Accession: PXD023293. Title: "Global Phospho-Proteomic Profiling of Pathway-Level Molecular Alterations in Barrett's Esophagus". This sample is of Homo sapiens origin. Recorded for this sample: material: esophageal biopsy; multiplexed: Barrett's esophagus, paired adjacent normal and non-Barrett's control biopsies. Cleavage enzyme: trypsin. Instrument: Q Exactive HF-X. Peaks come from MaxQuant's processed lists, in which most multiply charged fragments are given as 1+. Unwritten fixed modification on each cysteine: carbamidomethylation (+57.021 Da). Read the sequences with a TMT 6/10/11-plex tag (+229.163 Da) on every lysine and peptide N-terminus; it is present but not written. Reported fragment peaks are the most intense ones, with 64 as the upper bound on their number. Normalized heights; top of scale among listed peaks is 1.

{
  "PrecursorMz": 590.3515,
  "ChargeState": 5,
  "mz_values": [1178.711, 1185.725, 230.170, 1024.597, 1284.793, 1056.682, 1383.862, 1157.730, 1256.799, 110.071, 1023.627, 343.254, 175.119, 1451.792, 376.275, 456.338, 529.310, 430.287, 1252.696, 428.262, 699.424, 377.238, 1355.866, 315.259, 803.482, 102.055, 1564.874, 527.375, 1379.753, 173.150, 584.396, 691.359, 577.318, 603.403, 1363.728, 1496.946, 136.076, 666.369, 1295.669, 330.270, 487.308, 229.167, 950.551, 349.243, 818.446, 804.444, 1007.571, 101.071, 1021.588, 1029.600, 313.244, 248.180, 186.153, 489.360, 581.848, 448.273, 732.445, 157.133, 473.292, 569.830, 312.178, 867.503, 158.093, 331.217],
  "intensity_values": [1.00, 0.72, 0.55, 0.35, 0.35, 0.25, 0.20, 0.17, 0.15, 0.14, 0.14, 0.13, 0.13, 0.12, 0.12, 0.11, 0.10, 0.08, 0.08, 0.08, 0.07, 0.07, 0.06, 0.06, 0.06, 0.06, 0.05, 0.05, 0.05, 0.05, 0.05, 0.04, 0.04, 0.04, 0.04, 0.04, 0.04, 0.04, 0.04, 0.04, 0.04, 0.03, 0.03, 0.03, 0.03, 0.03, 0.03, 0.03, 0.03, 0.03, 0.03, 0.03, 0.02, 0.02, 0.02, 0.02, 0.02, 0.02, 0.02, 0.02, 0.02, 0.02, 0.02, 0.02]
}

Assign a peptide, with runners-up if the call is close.
IIAGDKEVVIAQNDKHTGPVR, probability 99%

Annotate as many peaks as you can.
Q immonium 101.071 | E immonium 102.055 | H immonium 110.071 | y1-NH3 158.093 | y1 175.119 | tag ion 230.170 | a1 315.259 | b1 343.254 | y4 428.262 | b2 456.338 | int DK 473.292 | int KE 487.308 | b3 527.375 | y5 529.310 | y8²⁺ 569.830 | b4 584.396 | y6 666.369 | b5 699.424 | y7 1023.627 | b6 1056.682 | a7 1157.730 | b7 1185.725 | y9 1252.696 | a8 1256.799 | b8 1284.793 | a9 1355.866 | y10-NH3 1363.728 | b9 1383.862 | y11 1451.792 | b10 1496.946 | y12 1564.874

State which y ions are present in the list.
y1, y4, y5, y6, y7, y8, y9, y11 and y12.